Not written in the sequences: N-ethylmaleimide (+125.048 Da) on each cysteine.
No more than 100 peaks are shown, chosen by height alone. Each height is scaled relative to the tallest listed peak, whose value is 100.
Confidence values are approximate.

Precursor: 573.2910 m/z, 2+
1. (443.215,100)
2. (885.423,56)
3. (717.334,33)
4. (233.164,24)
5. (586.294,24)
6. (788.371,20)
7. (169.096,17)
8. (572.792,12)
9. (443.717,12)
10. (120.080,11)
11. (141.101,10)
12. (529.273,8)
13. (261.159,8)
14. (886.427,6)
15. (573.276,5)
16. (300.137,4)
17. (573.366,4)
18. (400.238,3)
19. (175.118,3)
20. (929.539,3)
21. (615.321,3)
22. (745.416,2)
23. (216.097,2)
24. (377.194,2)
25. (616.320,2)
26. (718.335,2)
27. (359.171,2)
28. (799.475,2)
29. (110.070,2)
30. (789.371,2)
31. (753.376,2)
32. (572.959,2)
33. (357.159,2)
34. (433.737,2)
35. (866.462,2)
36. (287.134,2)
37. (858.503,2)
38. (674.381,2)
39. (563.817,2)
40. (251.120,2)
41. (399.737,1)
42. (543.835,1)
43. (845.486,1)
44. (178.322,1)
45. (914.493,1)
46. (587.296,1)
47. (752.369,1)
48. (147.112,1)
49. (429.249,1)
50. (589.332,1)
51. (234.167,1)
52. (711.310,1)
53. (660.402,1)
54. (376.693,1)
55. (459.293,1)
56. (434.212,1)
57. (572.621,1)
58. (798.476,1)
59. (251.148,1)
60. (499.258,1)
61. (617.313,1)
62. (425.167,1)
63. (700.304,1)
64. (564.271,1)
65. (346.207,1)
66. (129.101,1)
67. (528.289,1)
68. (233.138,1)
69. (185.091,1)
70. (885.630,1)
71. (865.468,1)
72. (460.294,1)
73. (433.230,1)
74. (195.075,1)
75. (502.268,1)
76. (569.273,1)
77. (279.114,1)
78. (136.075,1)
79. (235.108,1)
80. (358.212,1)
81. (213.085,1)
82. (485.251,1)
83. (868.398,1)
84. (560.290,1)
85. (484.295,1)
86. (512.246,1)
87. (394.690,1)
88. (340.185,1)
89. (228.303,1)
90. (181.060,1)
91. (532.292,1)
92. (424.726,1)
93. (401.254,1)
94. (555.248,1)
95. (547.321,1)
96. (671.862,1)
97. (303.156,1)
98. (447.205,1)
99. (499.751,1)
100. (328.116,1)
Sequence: FLPAMGPQER
P(correct): 0.99
Modifications: none
Elemental formula: C51H80N14O14S
Calculated mass: 1144.5699 Da
Mass error: -2.2 ppm
Intensity explained: 79%
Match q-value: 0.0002
Precursor neutral mass: 1144.567 Da
Assigned peaks:
  443.215 y8++
  885.423 y8
  717.334 y6
  233.164 a2
  586.294 y5
  788.371 y7
  169.096 PA internal
  443.717 y8++ iso1
  120.080 F immonium
  141.101 PA-CO internal
  529.273 y4
  261.159 b2
  886.427 y8 iso1
  300.137 PAM internal
  175.118 y1
  718.335 y6 iso1
  359.171 y6++
  789.371 y7 iso1
  357.159 PAMG internal
  287.134 y2-NH3
  587.296 y5 iso1
  429.249 b4
  234.167 a2 iso1
  434.212 y8-H2O++
  617.313 b6
  700.304 y6-NH3
  358.212 b3
  868.398 y8-NH3
  560.290 b5
  512.246 y4-NH3
  394.690 y7++
  532.292 a5
  401.254 a4

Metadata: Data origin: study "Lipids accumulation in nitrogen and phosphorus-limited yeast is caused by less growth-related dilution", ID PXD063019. The study's record names Yarrowia lipolytica and Rhodotorula toruloides. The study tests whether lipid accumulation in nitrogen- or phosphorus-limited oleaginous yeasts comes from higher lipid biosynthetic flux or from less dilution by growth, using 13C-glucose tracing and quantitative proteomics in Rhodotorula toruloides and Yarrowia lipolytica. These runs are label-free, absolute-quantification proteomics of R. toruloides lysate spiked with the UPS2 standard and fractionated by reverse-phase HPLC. The protein sample was treated with trypsin for digestion. Fragmentation used: HCD.